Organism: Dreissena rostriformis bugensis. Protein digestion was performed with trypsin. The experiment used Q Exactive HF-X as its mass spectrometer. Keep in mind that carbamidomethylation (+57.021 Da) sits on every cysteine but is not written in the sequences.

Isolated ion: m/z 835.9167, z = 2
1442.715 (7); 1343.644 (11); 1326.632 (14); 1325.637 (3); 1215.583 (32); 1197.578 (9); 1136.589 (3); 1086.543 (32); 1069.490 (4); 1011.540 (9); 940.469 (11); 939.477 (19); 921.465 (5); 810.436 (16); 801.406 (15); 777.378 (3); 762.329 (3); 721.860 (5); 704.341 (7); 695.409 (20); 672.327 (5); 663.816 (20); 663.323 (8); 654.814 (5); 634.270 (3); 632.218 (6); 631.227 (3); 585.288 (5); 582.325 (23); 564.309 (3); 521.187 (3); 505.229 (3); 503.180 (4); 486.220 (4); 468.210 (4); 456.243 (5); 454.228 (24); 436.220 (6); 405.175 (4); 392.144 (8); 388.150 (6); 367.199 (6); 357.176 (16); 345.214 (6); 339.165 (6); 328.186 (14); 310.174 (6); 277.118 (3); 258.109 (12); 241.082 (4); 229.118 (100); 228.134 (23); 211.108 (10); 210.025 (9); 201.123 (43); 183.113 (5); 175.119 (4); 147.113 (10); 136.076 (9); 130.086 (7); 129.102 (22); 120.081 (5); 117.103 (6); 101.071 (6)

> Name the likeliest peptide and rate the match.
  VEVQEFEDIKSGYK (prob. 0.99)

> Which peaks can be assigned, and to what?
101.071 is Q immonium; 120.081 is F immonium; 129.102 is y1-H2O; 130.086 is y1-NH3; 136.076 is Y immonium; 147.113 is y1; 201.123 is a2; 211.108 is b2-H2O; 228.134 is int. VQ; 229.118 is b2; 258.109 is int. QE; 277.118 is int. EF; 310.174 is y2; 328.186 is b3; 339.165 is int. EVQ-H2O; 357.176 is int. EVQ; 367.199 is y3; 392.144 is int. FED; 405.175 is int. QEF; 436.220 is y4-H2O; 454.228 is y4; 456.243 is b4; 486.220 is int. EVQE; 505.229 is int. FEDI; 521.187 is int. EFED; 564.309 is y5-H2O; 582.325 is y5; 585.288 is b5; 663.323 is y11-H2O^2+; 663.816 is y11-NH3^2+; 672.327 is y11^2+; 695.409 is y6; 721.860 is y12^2+; 777.378 is y13-H2O^2+; 810.436 is y7; 921.465 is y8-H2O; 939.477 is y8; 1086.543 is y9; 1197.578 is y10-H2O; 1215.583 is y10; 1325.637 is y11-H2O; 1326.632 is y11-NH3; 1343.644 is y11; 1442.715 is y12

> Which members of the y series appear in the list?
y1, y2, y3, y4, y5, y6, y7, y8, y9, y10, y11 and y12.